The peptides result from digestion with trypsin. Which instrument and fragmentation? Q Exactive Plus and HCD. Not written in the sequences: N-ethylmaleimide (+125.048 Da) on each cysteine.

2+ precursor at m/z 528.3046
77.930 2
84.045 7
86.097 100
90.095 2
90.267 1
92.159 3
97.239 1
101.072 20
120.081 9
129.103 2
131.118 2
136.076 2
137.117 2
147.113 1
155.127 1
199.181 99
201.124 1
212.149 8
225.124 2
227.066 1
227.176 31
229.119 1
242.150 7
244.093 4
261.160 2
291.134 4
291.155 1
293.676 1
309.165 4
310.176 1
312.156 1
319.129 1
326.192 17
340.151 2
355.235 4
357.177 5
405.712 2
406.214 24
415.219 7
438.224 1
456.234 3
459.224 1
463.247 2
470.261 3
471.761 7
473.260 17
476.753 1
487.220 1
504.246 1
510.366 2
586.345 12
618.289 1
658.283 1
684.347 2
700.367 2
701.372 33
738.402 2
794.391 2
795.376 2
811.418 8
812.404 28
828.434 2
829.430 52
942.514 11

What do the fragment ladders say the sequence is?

Precursor neutral mass is 1054.595 Da (m/z 528.3046, charge state 2+).

y ladder as read from the C-terminus, with water plus a proton (19.018) as the base:
y1 155.127: +136.109 = K(+8.01)
y2 212.149: +57.022 = G
y3 326.192: +114.043 = N
y4 473.260: +147.068 = F
y5 586.345: +113.085 = L/I
y6 701.372: +115.027 = D
y7 829.430: +128.058 = Q
y8 942.514: +113.084 = L/I
Delta mass, final y ion to intact peptide (MH+): 113.09 = L/I

Stepping through the b ions from the N-terminus, beginning from a proton (1.007):
b2 227.176: +226.169 = perhaps L/I + L/I
b3 355.235: +128.059 = Q
b4 470.261: +115.026 = D

The matched sequence, LLQDLFNGK(+8), has a theoretical mass of 1054.590 Da. The mass differences alone cannot distinguish L from I.

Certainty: 0.99
Fragment matches:
84.045  imm Q-NH3
86.097  imm L/I
101.072  imm Q
120.081  imm F
137.117  y1-H2O+
155.127  y1+
199.181  a2+
201.124  int DL-CO
212.149  y2+
227.176  b2+
229.119  int DL
242.150  int LQ
244.093  int QD
261.160  int LF
293.676  y5++
309.165  y3-NH3+
326.192  y3+
355.235  b3+
357.177  int LQD
406.214  y7-H2O++
415.219  y7++
456.234  y4-NH3+
463.247  y8-NH3++
470.261  b4+
471.761  y8++
473.260  y4+
504.246  int QDLF
586.345  y5+
684.347  y6-NH3+
701.372  y6+
811.418  y7-H2O+
812.404  y7-NH3+
829.430  y7+
942.514  y8+